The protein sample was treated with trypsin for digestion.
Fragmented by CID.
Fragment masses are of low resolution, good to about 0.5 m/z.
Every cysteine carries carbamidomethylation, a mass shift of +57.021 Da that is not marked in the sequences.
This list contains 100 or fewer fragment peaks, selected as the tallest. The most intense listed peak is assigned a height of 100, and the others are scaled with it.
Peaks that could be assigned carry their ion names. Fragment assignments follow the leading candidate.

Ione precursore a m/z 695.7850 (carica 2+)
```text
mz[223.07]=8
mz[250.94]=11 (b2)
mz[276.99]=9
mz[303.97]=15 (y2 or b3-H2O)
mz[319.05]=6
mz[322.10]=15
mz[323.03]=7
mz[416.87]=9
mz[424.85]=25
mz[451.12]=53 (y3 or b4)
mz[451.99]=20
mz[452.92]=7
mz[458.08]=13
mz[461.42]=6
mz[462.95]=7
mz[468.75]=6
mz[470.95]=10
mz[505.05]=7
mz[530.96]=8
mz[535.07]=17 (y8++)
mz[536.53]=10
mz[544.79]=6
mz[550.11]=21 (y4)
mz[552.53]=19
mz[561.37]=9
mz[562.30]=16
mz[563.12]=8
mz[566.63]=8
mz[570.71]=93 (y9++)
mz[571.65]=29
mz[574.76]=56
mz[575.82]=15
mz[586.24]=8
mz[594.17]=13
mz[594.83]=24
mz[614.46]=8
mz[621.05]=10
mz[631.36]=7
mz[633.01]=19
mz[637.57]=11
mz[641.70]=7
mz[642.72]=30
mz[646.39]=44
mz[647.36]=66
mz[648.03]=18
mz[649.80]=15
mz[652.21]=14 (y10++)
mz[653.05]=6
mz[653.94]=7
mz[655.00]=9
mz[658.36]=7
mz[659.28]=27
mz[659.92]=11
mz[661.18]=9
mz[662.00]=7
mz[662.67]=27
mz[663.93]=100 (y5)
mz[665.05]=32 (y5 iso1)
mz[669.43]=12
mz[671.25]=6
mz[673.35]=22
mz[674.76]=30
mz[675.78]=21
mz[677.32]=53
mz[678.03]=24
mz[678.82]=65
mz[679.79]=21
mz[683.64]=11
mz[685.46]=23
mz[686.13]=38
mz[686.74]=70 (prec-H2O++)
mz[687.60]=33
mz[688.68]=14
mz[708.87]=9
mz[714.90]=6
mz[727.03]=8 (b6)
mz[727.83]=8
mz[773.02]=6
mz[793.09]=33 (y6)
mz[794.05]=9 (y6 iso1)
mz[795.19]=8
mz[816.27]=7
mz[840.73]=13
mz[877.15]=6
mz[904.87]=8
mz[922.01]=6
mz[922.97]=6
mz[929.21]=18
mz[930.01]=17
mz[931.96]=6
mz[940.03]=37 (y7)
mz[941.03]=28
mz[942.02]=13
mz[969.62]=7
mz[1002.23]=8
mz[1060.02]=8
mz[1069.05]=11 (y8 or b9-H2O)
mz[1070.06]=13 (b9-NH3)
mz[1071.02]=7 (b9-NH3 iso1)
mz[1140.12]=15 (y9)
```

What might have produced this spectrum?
{"SYAEM[+15.9949]ENVM[+15.9949]ER": 0.99}

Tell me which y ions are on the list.
y4, y5, y6, y7, y8, y9 and y10.

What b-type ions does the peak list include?
b2 and b6.